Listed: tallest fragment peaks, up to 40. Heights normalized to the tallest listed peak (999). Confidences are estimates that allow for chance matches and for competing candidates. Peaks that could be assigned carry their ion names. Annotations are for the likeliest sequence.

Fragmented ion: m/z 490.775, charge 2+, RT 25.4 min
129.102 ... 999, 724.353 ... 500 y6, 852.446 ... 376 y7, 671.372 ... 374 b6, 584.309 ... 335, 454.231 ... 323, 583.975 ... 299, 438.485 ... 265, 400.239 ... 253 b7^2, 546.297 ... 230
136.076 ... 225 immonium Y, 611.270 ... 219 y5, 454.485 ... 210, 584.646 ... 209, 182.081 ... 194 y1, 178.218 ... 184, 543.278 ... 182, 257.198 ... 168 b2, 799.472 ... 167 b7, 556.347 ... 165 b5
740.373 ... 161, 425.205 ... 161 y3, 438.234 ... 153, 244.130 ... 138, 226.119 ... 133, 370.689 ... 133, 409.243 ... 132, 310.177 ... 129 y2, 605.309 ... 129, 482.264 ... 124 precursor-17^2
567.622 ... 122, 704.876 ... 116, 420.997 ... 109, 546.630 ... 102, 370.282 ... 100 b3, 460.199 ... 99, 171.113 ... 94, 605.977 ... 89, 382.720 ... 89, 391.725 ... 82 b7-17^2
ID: KKIADDKY
Reliability: 0.99
Other contenders: none
Modified residues: none | Formula: C44H73N11O14 | Calculated mass: 979.5338 Da | Intensity explained: 39% | Cleavages seen: 6 of 7 | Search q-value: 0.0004 | Source protein: Endoplasmin (HSP90B1, P14625) | Measured neutral mass: 979.535 Da

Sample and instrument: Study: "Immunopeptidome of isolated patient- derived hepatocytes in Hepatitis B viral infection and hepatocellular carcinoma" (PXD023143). Sample origin: Homo sapiens. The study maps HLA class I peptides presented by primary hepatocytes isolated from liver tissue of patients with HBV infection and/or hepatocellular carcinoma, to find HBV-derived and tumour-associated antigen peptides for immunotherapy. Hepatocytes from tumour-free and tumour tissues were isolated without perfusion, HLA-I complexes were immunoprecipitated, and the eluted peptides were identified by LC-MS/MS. Experimental condition: extract: HLA-I bound peptides (immunoprecipitation). No protease was used to prepare these peptides. Fragmentation was carried out by HCD, with Orbitrap Fusion Lumos as the instrument.